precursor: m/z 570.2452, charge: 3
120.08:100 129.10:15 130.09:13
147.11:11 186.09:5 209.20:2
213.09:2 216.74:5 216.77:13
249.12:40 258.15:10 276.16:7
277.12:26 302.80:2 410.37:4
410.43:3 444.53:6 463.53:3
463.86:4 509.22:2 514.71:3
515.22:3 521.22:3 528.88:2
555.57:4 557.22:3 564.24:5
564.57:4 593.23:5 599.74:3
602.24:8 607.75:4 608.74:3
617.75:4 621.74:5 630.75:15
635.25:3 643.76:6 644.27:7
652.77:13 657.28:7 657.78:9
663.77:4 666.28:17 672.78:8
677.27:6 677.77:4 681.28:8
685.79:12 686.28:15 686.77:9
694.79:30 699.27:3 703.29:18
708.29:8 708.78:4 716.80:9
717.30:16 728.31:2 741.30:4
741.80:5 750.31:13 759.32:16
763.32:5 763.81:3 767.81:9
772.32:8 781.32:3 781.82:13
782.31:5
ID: FETPGIMQFTNEEK with a calcium ion in place of two protons (+37.947 Da); the site is not settled
Chance of being right: 40%
Lower-ranked matches: another sequence or form 60%
Fragment ions: 147.11 y1; 276.16 y2; 617.75 y10++; 666.28 y11++; 444.53 y11+++; 716.80 y12++; 781.32 y13++; 521.22 y13+++; 277.12 b2; 129.10 y1-H2O; 130.09 y1-NH3; 258.15 y2-H2O; 657.28 y11-H2O++; 657.78 y11-NH3++; 772.32 y13-H2O++; 249.12 a2; 564.24 precursor-H2O+++; 564.57 precursor-NH3+++; 120.08 immonium F

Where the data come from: Sampled organism(s): Mus musculus. The sample: strain: NRAS-mutated mouse melanoma cells; material: cultured melanoma cells; medium: HAM F-12 with 10% fetal bovine serum; extract: anti-ARAF immunoprecipitation, on-bead tryptic digest. Digestion was done with trypsin. The spectra come from Q Exactive HF-X, and fragmentation was by HCD.